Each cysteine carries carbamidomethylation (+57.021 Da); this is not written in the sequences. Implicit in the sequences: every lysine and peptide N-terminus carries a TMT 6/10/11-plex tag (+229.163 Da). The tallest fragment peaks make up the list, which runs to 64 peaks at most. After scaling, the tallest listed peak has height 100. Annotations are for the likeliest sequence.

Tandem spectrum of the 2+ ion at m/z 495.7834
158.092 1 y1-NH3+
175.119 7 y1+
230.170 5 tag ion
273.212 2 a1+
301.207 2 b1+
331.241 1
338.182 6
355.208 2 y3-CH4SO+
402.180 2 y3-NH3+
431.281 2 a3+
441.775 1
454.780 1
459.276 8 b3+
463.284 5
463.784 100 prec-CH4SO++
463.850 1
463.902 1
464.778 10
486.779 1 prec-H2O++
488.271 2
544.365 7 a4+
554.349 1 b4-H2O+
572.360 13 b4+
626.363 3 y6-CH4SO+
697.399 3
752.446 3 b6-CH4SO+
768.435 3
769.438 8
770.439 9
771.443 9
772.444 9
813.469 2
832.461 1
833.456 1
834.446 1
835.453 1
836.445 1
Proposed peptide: AGTIPM[+15.9949]R (almost certain)
Modifications: oxidation on M6; Mass error: -0.9 ppm; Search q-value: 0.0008; Measured neutral mass: 989.552 Da

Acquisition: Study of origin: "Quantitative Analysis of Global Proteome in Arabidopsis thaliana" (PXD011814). The sample was taken from Arabidopsis thaliana. Digested with trypsin. The peptide ions were fragmented by HCD; the mass spectrometer was Q Exactive.